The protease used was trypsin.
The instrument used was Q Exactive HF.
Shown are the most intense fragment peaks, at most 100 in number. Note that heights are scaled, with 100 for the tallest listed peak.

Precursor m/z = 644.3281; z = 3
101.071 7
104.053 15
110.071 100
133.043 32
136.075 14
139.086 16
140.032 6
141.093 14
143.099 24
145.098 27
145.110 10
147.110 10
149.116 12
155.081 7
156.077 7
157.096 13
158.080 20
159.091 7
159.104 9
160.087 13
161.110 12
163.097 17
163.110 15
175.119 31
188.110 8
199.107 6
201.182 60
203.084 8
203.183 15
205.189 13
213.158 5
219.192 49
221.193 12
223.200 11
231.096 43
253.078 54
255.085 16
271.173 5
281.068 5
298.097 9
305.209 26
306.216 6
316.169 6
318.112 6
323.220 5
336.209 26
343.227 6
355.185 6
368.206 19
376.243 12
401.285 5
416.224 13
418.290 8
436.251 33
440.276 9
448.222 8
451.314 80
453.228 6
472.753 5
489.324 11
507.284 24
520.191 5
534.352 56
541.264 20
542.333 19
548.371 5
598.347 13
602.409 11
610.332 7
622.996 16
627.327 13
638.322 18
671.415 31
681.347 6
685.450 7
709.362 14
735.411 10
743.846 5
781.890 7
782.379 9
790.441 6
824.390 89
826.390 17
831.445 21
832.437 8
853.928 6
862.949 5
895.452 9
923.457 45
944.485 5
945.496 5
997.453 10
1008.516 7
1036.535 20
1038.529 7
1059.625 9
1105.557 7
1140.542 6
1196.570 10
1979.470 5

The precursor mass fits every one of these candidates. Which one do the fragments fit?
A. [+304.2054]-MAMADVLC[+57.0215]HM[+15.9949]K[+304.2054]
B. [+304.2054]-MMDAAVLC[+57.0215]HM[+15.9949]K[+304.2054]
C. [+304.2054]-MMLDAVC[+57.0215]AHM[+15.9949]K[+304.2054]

(A)

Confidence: 99%
Annotation: y1+ 451.314, y2+ 598.347, y3+ 735.411, y3++ 368.206, y4++ 448.222, y5+ 1008.516, b1+ 436.251, b2+ 507.284, b3+ 638.322, b4+ 709.362, b5+ 824.390, b6+ 923.457, b7+ 1036.535, b8+ 1196.570, y2-CH4SO+ 534.352, y3-CH4SO++ 336.209, y4-CH4SO++ 416.224, a3+ 610.332, precursor-CH4SO+++ 622.996, immonium M 104.053, immonium H 110.071, immonium C(cam) 133.043, whole tag 305.209